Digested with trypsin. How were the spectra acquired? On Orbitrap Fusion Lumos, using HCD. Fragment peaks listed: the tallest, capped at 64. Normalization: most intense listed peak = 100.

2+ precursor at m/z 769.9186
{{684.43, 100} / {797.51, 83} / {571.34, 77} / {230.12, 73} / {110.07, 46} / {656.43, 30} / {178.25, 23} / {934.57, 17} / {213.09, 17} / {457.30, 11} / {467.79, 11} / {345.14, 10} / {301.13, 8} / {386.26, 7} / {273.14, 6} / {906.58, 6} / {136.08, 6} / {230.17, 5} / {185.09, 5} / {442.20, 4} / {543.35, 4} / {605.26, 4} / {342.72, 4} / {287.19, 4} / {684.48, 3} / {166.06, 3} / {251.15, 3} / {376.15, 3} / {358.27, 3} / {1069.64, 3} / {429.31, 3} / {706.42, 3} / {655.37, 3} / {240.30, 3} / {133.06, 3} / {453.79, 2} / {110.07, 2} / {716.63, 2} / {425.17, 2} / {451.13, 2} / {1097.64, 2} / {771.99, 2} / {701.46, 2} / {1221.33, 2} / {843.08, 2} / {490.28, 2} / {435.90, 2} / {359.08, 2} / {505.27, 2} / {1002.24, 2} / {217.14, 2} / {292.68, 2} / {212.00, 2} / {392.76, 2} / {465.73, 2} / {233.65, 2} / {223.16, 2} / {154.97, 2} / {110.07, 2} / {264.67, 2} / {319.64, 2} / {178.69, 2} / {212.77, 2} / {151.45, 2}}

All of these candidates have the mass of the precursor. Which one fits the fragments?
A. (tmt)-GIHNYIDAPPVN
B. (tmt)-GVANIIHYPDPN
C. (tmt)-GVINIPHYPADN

Option B: (tmt)-GVANIIHYPDPN. Count the b and y ions that match: 2 for A, 15 for B and 3 for C.

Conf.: secure
Labelled peaks:
110.07 Imm-H
133.06 y1
136.08 Imm-Y
213.09 y2-NH3
223.16 internal IH-CO
230.12 y2
230.17 cleaved tag
251.15 internal IH
273.14 internal HY-CO
287.19 b1
301.13 internal HY
345.14 y3
358.27 a2
376.15 internal YPD
386.26 b2
425.17 y4-NH3
429.31 a3
442.20 y4
457.30 b3
467.79 b7^2+
543.35 a4
571.34 b4
605.26 y5
655.37 b10^2+
656.43 a5
684.43 b5
797.51 b6
906.58 a7
934.57 b7
1069.64 a8
1097.64 b8